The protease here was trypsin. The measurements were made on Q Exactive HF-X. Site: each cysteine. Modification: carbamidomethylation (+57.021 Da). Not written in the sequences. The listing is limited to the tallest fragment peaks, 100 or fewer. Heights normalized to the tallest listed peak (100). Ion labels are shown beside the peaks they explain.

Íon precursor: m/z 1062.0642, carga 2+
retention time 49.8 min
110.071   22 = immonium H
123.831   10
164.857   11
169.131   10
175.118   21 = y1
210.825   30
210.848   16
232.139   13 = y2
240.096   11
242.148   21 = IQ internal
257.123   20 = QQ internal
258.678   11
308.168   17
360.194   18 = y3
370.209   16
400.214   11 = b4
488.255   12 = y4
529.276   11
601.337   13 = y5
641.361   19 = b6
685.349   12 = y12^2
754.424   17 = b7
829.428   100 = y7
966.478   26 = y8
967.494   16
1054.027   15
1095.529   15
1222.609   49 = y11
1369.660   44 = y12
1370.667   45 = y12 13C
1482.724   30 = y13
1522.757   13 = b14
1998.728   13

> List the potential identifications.
* SAIQQLLFGAQHPMLQQGR | firm

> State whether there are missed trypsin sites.
Count: 0.